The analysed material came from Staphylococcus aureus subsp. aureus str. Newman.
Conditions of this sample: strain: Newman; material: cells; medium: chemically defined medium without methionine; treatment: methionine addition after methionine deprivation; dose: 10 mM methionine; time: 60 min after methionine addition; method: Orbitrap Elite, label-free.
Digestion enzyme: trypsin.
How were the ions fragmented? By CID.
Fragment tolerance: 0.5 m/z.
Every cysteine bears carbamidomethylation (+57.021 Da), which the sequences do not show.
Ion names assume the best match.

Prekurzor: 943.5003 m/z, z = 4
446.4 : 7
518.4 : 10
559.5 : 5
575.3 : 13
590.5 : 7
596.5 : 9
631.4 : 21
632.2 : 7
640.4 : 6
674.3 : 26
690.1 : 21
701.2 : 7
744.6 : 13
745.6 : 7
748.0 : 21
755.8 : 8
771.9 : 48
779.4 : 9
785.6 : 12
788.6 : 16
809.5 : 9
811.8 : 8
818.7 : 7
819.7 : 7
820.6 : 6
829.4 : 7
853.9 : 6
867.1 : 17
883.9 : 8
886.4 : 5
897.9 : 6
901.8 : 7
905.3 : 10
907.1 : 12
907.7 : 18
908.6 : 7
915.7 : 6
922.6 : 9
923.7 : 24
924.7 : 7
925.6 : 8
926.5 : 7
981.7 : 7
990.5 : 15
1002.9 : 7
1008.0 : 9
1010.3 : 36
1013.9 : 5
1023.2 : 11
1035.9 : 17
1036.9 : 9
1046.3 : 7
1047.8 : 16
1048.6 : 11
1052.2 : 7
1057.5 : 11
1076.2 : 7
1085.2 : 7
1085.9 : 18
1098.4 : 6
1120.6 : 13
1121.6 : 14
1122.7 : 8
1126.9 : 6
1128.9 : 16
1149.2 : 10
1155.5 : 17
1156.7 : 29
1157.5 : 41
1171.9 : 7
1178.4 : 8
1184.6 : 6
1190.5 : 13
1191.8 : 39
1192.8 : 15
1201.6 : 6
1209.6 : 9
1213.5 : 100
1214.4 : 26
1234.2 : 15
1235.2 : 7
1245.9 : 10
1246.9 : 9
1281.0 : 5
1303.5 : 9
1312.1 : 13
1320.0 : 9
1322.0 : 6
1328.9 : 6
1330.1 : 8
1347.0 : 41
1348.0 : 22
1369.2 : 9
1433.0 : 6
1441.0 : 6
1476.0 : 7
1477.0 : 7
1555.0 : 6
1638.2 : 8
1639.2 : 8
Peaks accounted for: 518.4: y5, 631.4: y6 +I, 744.6: y7 +I, 907.7: y8 +Y, 1035.9: y9 +Q, 1347.0: y12 +PTI, 674.3: y12^2, 1128.9: y20^2, 1057.5: b19^2, 1156.7: b21^2 +QA, 771.9: b21^3, 1213.5: b22^2 +L, 809.5: b22^3, 1369.2: b25^2 +PTI, 1433.0: b26^2 +Q, 1010.3: b27^3 +Y, 1328.9: y12-18, 1303.5: b24-18^2, 632.2: y6+i, 745.6: y7+i, 908.6: y8+i, 1036.9: y9+i, 1348.0: y12+i
Top hit: ADFN(+0.98)VPLKDGEITNDNRIVQALPTIQYIIEQGGK
How sure: very low
Other possibilities: ADFNVPLKDGEITNDNRIVQALPTIQYIIEQGGK as its M+1 isotope [very low]; ADFNVPLKDGEITNDN(+0.98)RIVQALPTIQYIIEQGGK [very low]; ADFNVPLKDGEITN(+0.98)DNRIVQALPTIQYIIEQGGK [very low]